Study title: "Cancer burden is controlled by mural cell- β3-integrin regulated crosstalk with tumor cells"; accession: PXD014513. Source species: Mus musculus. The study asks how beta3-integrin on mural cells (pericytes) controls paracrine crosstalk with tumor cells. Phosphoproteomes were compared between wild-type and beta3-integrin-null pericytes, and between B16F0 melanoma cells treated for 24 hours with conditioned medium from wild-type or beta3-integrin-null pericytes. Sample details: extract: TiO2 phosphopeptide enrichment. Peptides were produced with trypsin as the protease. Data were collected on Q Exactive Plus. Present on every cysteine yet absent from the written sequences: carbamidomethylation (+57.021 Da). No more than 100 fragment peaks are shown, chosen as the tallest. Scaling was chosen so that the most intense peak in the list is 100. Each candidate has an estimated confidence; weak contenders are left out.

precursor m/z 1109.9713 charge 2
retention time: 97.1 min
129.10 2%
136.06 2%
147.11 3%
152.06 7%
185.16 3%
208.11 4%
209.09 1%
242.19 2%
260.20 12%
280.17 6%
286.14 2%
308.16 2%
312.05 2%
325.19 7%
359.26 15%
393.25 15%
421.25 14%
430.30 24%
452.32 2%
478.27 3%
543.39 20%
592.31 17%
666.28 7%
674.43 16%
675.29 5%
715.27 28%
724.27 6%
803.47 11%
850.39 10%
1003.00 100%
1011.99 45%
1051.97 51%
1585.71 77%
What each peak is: y4 (430.30), y5 (543.39), b6-H2O (592.31), y6 (674.43), y3 (359.26), b4-NH3 (421.25), y2 (260.20), y7 (803.47), b3 (325.19), b2-H2O (208.11), b5-NH3 (478.27), y1 (147.11), internal-IGD (286.14), b3-NH3 (308.16), y1-H2O (129.10), y2-H2O (242.19), b2-NH3 (209.09)
Candidates:
  QPVIGDQNS(ph)DS(ph)DEMLAVLK [90%]
PTMs: phosphorylation on S9 and phosphorylation on S11
Elemental formula: C86H145N23O39P2S
Theoretical neutral mass: 2217.9266 Da
Precursor error: +0.7 ppm
Intensity explained: 29%
Cleavages seen: 8 of 18
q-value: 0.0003
Protein: Transcriptional regulator ATRX (Atrx, Q61687)
Location: 709-727
Neutral mass: 2217.928 Da